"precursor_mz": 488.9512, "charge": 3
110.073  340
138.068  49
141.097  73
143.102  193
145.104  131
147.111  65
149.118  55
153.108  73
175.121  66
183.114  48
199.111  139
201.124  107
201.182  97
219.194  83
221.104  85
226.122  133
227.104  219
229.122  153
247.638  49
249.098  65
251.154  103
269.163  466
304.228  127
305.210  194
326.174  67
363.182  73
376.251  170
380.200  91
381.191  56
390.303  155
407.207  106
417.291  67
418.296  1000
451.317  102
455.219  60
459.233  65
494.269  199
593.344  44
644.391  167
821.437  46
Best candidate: (+304.21)-LPEVEVPQHL (confidence 99%)
Modified residues: an iTRAQ 8-plex tag on the N-terminus
Monoisotopic mass: 1463.8291 Da
Precursor mass error: +1.8 ppm
Matched intensity: 52%
Fragment ions:
| m/z | ion |
|---|---|
| 269.163 | y2 |
| 199.111 | y3 2+ |
| 494.269 | y4 |
| 247.638 | y4 2+ |
| 593.344 | y5 |
| 821.437 | y7 |
| 418.296 | b1 |
| 644.391 | b3 |
| 380.200 | y3-NH3 |
| 390.303 | a1 |
| 110.073 | immonium H |
| 305.210 | tag ion |

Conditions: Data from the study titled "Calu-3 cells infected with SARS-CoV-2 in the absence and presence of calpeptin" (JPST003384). The sample is from Homo sapiens. Sample conditions: strain: Calu-3; material: cells. Digestion enzyme: trypsin. Instrument used: TripleTOF 5600.